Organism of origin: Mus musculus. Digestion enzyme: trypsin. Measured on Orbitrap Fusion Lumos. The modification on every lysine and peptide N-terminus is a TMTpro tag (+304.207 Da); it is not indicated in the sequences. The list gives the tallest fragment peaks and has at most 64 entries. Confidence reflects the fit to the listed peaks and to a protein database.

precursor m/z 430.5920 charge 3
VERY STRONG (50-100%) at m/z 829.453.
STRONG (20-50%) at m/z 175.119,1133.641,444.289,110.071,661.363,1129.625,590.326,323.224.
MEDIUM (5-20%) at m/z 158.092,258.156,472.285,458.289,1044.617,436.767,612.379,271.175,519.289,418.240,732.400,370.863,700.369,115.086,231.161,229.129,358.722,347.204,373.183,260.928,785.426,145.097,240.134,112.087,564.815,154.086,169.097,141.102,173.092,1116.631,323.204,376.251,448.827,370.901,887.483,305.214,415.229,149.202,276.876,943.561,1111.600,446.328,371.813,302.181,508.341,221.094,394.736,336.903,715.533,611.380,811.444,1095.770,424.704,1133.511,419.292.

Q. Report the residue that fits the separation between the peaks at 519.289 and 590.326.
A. The match is alanine (A): gap 71.037, residue mass 71.037.

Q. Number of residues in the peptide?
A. 10 amino acid residues.

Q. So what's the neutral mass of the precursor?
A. From (m/z − 1.00728) × 3 we get 1288.754 Da.

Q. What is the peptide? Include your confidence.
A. RPAAATATAR
Confidence in the match: very strong
Other possibilities: none close

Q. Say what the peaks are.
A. {"829.45": "y(9)", "175.12": "y(1)", "661.36": "y(7)", "590.33": "y(6)", "158.09": "y(1)-NH3", "472.29": "b(7)^2", "1044.62": "b(8)", "436.77": "b(6)^2", "612.38": "b(3)-NH3", "271.18": "b(2)-NH3^2", "519.29": "y(5)", "418.24": "y(4)", "732.40": "y(8)", "231.16": "b(1)^2", "229.13": "y(2)-NH3", "347.20": "y(3)", "145.10": "AT-CO internal", "240.13": "PAA internal", "112.09": "immonium R-NH3", "169.10": "PA internal", "141.10": "PA-CO internal", "173.09": "AT internal", "305.21": "cleaved tag", "415.23": "y(9)^2", "943.56": "b(7)", "811.44": "y(9)-H2O"}

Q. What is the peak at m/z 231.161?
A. The peak at m/z 231.161 is the ion b(1)^2, which here means the first residue (R), charge 2+.

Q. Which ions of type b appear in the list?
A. b1, b6, b7 and b8.

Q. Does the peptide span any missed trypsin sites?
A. No, none.

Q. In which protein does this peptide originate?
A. Microtubule-associated protein 4 (Map4, P27546), residues 726 to 735.